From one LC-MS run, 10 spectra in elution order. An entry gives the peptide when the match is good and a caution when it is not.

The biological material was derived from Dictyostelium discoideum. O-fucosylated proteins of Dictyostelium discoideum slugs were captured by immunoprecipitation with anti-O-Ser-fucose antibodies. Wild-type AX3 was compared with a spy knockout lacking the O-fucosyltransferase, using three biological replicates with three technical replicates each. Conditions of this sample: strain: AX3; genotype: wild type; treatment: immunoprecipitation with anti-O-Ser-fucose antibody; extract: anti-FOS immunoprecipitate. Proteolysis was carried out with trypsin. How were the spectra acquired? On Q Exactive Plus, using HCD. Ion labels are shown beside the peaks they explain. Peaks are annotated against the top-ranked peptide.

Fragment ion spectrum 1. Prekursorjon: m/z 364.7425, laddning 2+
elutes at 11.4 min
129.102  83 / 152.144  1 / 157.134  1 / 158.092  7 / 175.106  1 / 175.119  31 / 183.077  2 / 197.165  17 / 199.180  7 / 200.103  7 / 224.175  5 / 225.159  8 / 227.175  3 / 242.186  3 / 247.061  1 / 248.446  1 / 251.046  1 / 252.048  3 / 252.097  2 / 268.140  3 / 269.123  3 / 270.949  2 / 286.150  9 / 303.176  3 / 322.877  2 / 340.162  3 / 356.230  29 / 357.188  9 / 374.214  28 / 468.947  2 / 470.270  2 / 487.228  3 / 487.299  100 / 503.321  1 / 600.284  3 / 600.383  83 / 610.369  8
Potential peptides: not identified

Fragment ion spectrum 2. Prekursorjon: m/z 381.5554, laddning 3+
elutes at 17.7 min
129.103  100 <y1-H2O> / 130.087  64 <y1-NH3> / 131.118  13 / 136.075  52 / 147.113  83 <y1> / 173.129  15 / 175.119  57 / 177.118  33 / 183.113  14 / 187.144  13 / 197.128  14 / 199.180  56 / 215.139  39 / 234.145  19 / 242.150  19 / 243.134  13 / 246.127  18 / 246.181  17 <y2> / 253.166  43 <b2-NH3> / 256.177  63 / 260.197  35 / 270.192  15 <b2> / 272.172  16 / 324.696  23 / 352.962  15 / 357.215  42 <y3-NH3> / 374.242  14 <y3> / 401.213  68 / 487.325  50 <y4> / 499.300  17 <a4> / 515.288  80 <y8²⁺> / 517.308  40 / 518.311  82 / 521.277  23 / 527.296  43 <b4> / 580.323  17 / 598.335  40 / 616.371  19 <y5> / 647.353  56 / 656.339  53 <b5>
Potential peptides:
#1 IRQEEIQVK - 0.99

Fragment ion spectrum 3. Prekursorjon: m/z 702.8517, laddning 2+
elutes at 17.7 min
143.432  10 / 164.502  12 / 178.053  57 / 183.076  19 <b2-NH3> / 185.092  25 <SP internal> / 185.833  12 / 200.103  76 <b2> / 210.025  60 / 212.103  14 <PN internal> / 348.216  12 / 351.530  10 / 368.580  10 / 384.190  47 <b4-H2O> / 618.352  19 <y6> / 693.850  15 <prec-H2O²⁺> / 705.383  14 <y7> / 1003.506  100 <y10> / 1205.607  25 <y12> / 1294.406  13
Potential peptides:
#1 AQTTPNSSPSLSSK - 0.90

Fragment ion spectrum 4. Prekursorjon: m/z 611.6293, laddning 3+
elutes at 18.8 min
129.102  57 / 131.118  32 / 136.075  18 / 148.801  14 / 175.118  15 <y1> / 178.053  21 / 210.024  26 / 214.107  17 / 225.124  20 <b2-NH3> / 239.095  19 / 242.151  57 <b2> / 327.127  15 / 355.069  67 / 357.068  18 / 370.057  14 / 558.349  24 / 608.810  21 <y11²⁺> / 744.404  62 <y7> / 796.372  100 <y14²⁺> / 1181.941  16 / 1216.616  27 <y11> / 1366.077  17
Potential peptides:
#1 LQSQC(+57.02)PSC(+57.02)KGEGNVIR - 0.90

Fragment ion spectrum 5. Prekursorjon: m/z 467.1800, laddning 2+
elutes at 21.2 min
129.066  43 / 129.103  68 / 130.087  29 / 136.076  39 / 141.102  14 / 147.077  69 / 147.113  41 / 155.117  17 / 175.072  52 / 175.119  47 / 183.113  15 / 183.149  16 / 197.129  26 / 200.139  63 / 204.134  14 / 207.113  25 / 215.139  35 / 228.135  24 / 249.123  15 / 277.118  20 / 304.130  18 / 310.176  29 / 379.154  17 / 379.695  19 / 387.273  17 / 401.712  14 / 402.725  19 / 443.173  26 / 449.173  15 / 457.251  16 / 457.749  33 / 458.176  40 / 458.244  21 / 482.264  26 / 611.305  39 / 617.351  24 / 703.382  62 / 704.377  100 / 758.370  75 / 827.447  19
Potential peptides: no confident match

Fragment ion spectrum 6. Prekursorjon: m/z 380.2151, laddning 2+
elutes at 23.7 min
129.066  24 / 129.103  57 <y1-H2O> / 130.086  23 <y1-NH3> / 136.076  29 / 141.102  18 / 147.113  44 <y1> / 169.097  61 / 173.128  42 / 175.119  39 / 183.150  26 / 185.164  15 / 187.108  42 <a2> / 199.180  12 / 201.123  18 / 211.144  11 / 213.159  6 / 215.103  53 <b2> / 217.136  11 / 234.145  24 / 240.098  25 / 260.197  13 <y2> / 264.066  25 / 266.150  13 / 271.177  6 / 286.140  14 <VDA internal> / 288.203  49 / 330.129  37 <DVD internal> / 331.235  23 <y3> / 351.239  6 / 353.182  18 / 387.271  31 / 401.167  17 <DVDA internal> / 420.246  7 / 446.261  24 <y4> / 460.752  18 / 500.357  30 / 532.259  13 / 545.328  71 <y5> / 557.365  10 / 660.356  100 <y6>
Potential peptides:
#1 VDVDALK - 0.98

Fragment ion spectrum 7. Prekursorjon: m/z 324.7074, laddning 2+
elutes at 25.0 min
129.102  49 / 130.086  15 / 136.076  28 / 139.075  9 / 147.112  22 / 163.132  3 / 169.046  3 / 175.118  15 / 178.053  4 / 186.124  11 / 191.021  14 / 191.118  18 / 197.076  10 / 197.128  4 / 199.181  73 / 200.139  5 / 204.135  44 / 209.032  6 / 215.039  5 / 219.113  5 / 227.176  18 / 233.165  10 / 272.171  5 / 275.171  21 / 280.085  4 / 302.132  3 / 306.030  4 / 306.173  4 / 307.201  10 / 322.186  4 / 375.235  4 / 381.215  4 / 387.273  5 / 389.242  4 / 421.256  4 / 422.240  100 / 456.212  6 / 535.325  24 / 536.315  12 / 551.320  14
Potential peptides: none found

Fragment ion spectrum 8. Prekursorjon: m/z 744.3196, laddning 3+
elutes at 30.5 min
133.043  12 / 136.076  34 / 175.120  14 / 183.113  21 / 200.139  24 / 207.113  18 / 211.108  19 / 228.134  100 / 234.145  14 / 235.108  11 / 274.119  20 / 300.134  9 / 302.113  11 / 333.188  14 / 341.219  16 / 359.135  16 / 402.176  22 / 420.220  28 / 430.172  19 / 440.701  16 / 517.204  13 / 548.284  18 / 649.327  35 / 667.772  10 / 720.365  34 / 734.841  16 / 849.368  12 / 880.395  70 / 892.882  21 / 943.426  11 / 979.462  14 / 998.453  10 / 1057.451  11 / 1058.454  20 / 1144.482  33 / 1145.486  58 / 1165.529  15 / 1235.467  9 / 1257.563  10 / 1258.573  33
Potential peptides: no reliable match

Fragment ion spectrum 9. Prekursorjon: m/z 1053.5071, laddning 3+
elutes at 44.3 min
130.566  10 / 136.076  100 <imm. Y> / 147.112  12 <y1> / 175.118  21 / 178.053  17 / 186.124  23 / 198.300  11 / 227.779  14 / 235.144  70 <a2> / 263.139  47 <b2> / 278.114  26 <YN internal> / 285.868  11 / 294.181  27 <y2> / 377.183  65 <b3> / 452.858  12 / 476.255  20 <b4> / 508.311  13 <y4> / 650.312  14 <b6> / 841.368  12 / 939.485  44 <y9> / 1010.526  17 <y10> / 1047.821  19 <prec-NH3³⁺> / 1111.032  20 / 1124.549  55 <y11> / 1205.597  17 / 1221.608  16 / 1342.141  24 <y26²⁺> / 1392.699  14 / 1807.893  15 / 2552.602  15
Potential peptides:
#1 VYNVSSYVSSHPGGDMILQNAGGESTTLFK - 0.90

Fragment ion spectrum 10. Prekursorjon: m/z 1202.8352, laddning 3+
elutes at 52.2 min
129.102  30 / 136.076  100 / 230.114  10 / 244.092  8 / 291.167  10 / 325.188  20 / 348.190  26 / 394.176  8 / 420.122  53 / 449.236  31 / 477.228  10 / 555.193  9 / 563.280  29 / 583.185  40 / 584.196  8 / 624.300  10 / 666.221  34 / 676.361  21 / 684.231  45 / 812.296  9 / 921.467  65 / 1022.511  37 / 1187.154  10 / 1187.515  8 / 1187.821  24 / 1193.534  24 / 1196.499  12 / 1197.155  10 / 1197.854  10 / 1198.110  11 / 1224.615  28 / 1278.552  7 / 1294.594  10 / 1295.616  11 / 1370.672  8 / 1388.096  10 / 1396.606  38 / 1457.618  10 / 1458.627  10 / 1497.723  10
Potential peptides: no reliable match